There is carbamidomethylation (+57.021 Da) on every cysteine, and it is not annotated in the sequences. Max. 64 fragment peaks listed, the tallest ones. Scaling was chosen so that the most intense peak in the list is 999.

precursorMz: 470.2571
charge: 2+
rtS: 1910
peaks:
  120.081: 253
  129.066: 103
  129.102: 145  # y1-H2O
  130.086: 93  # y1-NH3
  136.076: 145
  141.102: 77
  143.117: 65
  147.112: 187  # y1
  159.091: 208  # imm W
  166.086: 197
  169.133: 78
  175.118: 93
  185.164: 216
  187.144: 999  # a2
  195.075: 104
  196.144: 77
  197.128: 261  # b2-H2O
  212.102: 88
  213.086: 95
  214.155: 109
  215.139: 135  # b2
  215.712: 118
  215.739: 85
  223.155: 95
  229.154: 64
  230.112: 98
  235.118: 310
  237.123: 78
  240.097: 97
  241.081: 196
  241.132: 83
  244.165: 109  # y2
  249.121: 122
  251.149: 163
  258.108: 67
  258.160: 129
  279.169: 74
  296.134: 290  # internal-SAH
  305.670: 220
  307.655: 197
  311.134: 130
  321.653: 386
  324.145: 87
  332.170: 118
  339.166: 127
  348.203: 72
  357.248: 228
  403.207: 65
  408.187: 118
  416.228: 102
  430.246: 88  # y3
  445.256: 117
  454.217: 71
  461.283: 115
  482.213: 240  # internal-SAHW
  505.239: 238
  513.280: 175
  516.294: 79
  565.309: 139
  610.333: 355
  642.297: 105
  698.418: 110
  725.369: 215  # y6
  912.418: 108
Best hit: TLSAHWPK (0.50)
Observed mass: 938.500 Da

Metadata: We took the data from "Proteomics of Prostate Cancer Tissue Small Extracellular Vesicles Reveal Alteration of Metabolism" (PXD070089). The sample was obtained from Mus musculus. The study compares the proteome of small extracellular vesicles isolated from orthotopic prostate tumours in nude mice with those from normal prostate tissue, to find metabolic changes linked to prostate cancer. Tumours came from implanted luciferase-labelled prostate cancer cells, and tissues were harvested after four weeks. Experimental condition: material: prostate tissue small extracellular vesicles; extract: ultracentrifugation with iodixanol density cushion. Digestion enzyme: trypsin. Instrument: Q Exactive HF (fragmentation by HCD).